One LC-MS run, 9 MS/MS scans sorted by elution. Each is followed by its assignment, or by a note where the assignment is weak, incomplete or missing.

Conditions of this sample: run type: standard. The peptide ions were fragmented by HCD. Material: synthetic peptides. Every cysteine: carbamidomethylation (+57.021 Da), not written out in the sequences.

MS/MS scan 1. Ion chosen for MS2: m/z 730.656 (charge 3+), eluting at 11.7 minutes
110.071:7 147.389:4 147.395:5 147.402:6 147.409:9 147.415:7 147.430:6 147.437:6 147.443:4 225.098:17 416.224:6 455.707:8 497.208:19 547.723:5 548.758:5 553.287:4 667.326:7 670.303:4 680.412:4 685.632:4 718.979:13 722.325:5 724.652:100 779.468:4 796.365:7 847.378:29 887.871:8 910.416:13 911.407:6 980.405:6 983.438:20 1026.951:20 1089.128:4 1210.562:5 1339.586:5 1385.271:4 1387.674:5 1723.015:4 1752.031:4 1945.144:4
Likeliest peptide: HSGSQPQEEGGSVNENHSGPR (99%)
Modified residues: none | Intensity explained: 76% | Precursor neutral mass: 2188.946 Da
Assignments: 416.224 -> y(4) | 553.287 -> y(5) | 667.326 -> y(6) | 796.365 -> y(7) | 910.416 -> y(8) | 455.707 -> y(8)²⁺ | 548.758 -> y(10)²⁺ | 1210.562 -> y(12) | 1339.586 -> y(13) | 670.303 -> y(13)²⁺ | 847.378 -> y(16)²⁺ | 911.407 -> y(17)²⁺ | 983.438 -> y(19)²⁺ | 1026.951 -> y(20)²⁺ | 225.098 -> b(2) | 497.208 -> b(5) | 722.325 -> b(7) | 980.405 -> b(9) | 547.723 -> b(11)²⁺ | 887.871 -> b(17)²⁺ | 724.652 -> prec-H2O³⁺ | 110.071 -> imm. H

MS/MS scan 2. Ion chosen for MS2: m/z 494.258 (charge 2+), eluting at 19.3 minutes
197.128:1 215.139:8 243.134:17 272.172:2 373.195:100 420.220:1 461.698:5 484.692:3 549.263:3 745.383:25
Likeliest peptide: LEPVETGSR (90%)
Modified residues: none | Intensity explained: 94% | Precursor neutral mass: 986.501 Da
Assignments: 420.220 -> y(4) | 549.263 -> y(5) | 745.383 -> y(7) | 373.195 -> y(7)²⁺ | 243.134 -> b(2) | 215.139 -> a(2) | 197.128 -> internal PV

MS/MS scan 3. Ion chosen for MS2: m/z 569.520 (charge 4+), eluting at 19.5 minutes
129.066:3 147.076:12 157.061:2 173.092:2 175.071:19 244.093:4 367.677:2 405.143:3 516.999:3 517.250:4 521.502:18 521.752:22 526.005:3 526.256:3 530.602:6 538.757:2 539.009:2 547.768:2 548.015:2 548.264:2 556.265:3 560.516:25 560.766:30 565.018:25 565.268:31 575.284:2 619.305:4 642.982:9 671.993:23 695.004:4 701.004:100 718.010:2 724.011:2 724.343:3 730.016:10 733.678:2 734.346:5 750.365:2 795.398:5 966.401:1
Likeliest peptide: SSSSAEHPGASKPPISSSSMTSR (90%)
Modified residues: none | Intensity explained: 65% | Precursor neutral mass: 2274.051 Da
Assignments: 575.284 -> y(11)²⁺ | 795.398 -> y(16)²⁺ | 530.602 -> y(16)³⁺ | 619.305 -> y(18)³⁺ | 642.982 -> y(19)³⁺ | 671.993 -> y(20)³⁺ | 701.004 -> y(21)³⁺ | 526.005 -> y(21)⁴⁺ | 730.016 -> y(22)³⁺ | 175.071 -> b(2) | 157.061 -> b(2)-H2O | 244.093 -> b(3)-H2O | 147.076 -> a(2) | 565.018 -> prec-H2O⁴⁺ | 565.268 -> prec-NH3⁴⁺ | 129.066 -> internal GA | 526.256 -> y(21)⁴⁺ M+1

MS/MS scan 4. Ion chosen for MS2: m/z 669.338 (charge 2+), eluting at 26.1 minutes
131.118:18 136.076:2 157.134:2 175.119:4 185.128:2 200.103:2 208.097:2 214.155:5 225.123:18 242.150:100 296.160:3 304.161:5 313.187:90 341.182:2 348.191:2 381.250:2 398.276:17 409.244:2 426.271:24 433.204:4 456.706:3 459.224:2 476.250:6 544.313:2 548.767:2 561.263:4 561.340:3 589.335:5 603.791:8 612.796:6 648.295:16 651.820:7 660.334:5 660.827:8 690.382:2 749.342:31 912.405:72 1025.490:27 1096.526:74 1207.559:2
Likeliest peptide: LQAIYTSQEER (99%)
Modified residues: none | Intensity explained: 94% | Precursor neutral mass: 1336.661 Da
Assignments: 175.119 -> y(1) | 304.161 -> y(2) | 433.204 -> y(3) | 561.263 -> y(4) | 648.295 -> y(5) | 749.342 -> y(6) | 912.405 -> y(7) | 456.706 -> y(7)²⁺ | 1025.490 -> y(8) | 1096.526 -> y(9) | 548.767 -> y(9)²⁺ | 612.796 -> y(10)²⁺ | 242.150 -> b(2) | 313.187 -> b(3) | 426.271 -> b(4) | 589.335 -> b(5) | 690.382 -> b(6) | 1207.559 -> y(10)-NH3 | 603.791 -> y(10)-H2O²⁺ | 225.123 -> b(2)-NH3 | 296.160 -> b(3)-NH3 | 409.244 -> b(4)-NH3 | 214.155 -> a(2) | 398.276 -> a(4) | 561.340 -> a(5) | 660.334 -> prec-H2O²⁺ | 660.827 -> prec-NH3²⁺ | 157.134 -> internal AI-CO | 185.128 -> internal AI | 200.103 -> internal QA | 348.191 -> internal AIY | 476.250 -> internal QAIY | 136.076 -> imm. Y

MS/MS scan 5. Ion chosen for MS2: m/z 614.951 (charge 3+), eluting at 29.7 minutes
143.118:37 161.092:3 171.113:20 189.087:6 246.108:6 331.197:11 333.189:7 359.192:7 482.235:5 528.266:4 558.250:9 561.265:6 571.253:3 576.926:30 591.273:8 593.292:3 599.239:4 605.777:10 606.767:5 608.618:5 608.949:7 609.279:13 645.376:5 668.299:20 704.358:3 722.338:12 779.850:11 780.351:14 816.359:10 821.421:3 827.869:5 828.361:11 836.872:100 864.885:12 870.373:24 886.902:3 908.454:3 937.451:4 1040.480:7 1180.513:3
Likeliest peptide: AVNDGSHSEELFCHLK (90%)
Modified residues: only the fixed ones | Intensity explained: 54% | Precursor neutral mass: 1841.831 Da
Assignments: 704.358 -> y(5) | 722.338 -> y(12)²⁺ | 779.850 -> y(13)²⁺ | 836.872 -> y(14)²⁺ | 558.250 -> y(14)³⁺ | 591.273 -> y(15)³⁺ | 171.113 -> b(2) | 827.869 -> y(14)-H2O²⁺ | 828.361 -> y(14)-NH3²⁺ | 143.118 -> a(2) | 608.949 -> prec-H2O³⁺ | 609.279 -> prec-NH3³⁺ | 780.351 -> y(13)²⁺ M+1

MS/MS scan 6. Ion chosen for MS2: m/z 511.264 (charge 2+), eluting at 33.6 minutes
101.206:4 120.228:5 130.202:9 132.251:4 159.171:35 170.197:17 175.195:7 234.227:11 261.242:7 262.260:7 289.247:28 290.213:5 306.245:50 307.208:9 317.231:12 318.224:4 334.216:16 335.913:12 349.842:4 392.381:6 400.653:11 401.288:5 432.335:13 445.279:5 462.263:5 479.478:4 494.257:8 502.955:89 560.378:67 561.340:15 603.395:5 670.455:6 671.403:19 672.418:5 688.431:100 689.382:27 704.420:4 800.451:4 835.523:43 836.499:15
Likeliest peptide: WFQGAGLSR (60%)
Precursor neutral mass: 1020.513 Da
Assignments: none

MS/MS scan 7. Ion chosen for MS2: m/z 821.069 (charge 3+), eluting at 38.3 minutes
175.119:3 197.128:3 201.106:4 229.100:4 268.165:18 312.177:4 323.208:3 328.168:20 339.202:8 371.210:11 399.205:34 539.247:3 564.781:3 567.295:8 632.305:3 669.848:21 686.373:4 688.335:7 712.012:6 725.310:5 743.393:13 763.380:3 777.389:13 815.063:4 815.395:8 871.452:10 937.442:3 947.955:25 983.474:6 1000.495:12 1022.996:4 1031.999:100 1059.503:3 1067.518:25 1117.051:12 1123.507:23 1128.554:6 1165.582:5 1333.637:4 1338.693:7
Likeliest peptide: MPVAPAPSADGEPLQEQGGGLFHR (99%)
Modified residues: none | Intensity explained: 95% | Precursor neutral mass: 2460.185 Da
Assignments: 175.119 -> y(1) | 312.177 -> y(2) | 686.373 -> y(6) | 743.393 -> y(7) | 871.452 -> y(8) | 1000.495 -> y(9) | 1128.554 -> y(10) | 564.781 -> y(10)²⁺ | 1338.693 -> y(12) | 669.848 -> y(12)²⁺ | 947.955 -> y(18)²⁺ | 983.474 -> y(19)²⁺ | 1031.999 -> y(20)²⁺ | 1067.518 -> y(21)²⁺ | 712.012 -> y(21)³⁺ | 1117.051 -> y(22)²⁺ | 1165.582 -> y(23)²⁺ | 777.389 -> y(23)³⁺ | 229.100 -> b(2) | 328.168 -> b(3) | 399.205 -> b(4) | 567.295 -> b(6) | 937.442 -> b(10) | 1123.507 -> b(12) | 1333.637 -> b(14) | 1022.996 -> y(20)-H2O²⁺ | 201.106 -> a(2) | 371.210 -> a(4) | 815.063 -> prec-H2O³⁺ | 815.395 -> prec-NH3³⁺ | 197.128 -> internal PV | 268.165 -> internal PVA | 339.202 -> internal PLQ | 539.247 -> internal PAPSAD

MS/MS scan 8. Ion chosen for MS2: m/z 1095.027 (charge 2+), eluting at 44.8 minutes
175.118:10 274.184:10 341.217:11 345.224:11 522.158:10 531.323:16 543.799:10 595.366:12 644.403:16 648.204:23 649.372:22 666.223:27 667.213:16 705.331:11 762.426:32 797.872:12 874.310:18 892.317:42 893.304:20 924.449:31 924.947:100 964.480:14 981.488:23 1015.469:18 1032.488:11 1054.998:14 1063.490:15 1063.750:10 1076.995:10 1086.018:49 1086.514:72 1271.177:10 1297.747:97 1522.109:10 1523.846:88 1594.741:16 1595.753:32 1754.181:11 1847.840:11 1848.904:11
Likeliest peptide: TCMEGSPEPPTSASILSVAVR (90%)
Modified residues: only the fixed ones | Intensity explained: 56% | Precursor neutral mass: 2188.039 Da
Assignments: 175.118 -> y(1) | 274.184 -> y(2) | 345.224 -> y(3) | 531.323 -> y(5) | 644.403 -> y(6) | 1297.747 -> y(13) | 649.372 -> y(13)²⁺ | 1523.846 -> y(15) | 762.426 -> y(15)²⁺ | 964.480 -> y(19)²⁺ | 666.223 -> b(6) | 892.317 -> b(8) | 648.204 -> b(6)-H2O | 874.310 -> b(8)-H2O | 1086.018 -> prec-H2O²⁺ | 1086.514 -> prec-NH3²⁺

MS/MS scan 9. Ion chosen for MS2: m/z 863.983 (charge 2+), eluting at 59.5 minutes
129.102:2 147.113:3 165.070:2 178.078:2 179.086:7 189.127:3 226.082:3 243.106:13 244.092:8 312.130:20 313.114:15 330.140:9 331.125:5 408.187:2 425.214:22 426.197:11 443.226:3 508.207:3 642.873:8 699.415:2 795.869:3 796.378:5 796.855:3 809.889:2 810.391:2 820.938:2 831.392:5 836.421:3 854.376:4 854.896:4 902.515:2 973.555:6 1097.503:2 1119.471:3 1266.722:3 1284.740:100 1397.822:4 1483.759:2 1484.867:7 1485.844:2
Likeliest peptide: NQSIPTLADLLTLAEK (90%)
Modified residues: none | Intensity explained: 76% | Precursor neutral mass: 1725.951 Da
Assignments: 147.113 -> y(1) | 902.515 -> y(8) | 973.555 -> y(9) | 1284.740 -> y(12) | 642.873 -> y(12)²⁺ | 1397.822 -> y(13) | 699.415 -> y(13)²⁺ | 1484.867 -> y(14) | 243.106 -> b(2) | 330.140 -> b(3) | 443.226 -> b(4) | 129.102 -> y(1)-H2O | 1266.722 -> y(12)-H2O | 226.082 -> b(2)-NH3 | 312.130 -> b(3)-H2O | 313.114 -> b(3)-NH3 | 425.214 -> b(4)-H2O | 426.197 -> b(4)-NH3